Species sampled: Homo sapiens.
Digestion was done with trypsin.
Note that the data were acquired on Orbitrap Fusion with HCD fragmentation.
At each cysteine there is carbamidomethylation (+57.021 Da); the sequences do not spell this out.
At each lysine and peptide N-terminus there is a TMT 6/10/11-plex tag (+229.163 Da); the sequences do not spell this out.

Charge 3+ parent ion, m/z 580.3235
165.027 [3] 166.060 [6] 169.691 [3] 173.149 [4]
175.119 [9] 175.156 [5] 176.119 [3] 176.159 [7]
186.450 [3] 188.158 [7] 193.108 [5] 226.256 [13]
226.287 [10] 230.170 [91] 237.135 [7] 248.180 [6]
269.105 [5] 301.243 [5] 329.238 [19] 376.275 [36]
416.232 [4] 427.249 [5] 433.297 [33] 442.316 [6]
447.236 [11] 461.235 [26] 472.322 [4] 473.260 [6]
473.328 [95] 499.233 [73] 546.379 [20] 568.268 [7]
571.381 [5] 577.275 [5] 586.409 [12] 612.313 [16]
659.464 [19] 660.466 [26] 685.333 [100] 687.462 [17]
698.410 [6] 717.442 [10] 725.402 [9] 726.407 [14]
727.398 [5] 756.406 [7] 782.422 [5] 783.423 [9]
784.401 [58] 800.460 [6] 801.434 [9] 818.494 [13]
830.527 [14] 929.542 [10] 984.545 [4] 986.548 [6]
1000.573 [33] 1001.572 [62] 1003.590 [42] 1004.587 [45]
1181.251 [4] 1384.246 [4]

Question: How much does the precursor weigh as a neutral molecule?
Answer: 1737.949 Da, the result of (m/z minus 1.00728) times 3.

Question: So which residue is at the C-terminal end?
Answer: K, lysine.

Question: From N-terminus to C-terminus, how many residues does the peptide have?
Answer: Length: 12 residues.

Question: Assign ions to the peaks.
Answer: 230.170 tag ion, 376.275 y1, 416.232 b2, 461.235 b7(2+), 473.260 b3, 473.328 y2, 568.268 b9-H2O(2+), 577.275 b9(2+), 586.409 y3, 685.333 b5, 687.462 y4, 756.406 a6, 784.401 b6, 818.494 y5

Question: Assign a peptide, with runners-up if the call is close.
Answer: GEGPDVHMTLPK [high]

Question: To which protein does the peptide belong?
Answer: Neuroblast differentiation-associated protein AHNAK (AHNAK, Q09666), residues 643 to 654.

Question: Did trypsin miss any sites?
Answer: None were missed.

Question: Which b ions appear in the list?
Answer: b2, b3, b5, b6, b7 and b9.